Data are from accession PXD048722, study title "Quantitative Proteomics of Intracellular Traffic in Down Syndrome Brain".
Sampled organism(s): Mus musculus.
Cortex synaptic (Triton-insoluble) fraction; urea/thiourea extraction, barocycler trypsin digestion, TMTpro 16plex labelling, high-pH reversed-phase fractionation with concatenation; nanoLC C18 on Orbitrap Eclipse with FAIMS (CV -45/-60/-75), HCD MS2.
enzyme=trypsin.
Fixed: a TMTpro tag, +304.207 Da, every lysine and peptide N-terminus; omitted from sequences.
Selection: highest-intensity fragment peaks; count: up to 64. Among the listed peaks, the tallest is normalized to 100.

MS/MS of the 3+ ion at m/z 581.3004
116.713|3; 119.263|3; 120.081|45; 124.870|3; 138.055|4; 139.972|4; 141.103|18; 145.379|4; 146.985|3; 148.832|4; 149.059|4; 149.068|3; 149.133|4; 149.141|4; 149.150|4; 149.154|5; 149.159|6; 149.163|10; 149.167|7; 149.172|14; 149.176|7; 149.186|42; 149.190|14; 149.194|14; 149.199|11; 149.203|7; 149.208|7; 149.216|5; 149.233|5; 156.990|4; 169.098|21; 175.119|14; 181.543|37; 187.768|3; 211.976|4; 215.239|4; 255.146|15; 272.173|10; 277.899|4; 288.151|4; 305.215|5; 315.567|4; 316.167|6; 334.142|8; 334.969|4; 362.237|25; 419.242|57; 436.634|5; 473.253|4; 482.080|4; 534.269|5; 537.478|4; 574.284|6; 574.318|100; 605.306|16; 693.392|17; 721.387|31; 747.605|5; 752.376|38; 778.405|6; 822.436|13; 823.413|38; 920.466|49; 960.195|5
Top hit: GPDFTPAFADFPR, 0.99
Modifications: only the fixed ones
Explained intensity: 63%
Backbone bonds with an ion: 11 of 12
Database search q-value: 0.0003
Protein match: Eukaryotic translation initiation factor 4 gamma 3 (Eif4g3, Q80XI3)
Location: 669-681
Protein's organism: Mus musculus
Neutral mass: 1740.879 Da
Stretches of unproven order: P2-D3
Annotation:
imm. F 120.081
internal PA-CO 141.103
internal PA 169.098
y1 175.119
y2-NH3 255.146
y2 272.173
tag ion 305.215
internal PAF 316.167
internal FAD 334.142
b1 362.237
y3 419.242
y4 534.269
b3 574.318
y5 605.306
a4 693.392
b4 721.387
y6 752.376
b5 822.436
y7 823.413
y8 920.466